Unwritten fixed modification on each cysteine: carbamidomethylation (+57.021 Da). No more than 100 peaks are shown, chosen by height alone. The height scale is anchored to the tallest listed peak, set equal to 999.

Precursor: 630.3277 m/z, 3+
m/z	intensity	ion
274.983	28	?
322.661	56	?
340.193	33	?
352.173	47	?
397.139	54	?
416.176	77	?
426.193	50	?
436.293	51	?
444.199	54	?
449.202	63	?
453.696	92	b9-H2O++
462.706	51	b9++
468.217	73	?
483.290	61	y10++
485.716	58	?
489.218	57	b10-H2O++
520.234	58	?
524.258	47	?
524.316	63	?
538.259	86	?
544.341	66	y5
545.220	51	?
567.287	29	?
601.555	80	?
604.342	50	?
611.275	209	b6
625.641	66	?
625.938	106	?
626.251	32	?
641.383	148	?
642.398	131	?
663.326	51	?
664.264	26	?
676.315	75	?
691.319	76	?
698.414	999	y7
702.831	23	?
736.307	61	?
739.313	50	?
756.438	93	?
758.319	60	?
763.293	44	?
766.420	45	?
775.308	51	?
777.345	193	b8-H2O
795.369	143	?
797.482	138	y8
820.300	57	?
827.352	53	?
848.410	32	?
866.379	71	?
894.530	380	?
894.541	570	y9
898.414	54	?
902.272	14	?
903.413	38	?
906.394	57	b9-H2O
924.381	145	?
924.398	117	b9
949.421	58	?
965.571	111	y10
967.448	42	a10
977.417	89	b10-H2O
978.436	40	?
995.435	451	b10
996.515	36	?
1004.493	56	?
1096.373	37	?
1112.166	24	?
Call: LTHGDSPSEAPVGPLGQVK
Estimated probability: 0.90
Mass error: -4.1 ppm
Matched intensity: 49%
Cleavages seen: 6 of 18
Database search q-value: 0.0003
Protein: Extended synaptotagmin-1 (Esyt1, Q3U7R1)
Location: 946-964
Taxon: Mus musculus

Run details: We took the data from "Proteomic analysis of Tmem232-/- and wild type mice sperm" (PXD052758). Material from Mus musculus was analysed. Sample conditions: material: sperm from caudal epididymis; time: 8 weeks old; multiplexed genotypes: Tmem232 knockout and wild type. The proteins were cleaved with trypsin. Note that the instrument was timsTOF Pro. Peaks come from MaxQuant's processed lists, in which most multiply charged fragments are given as 1+.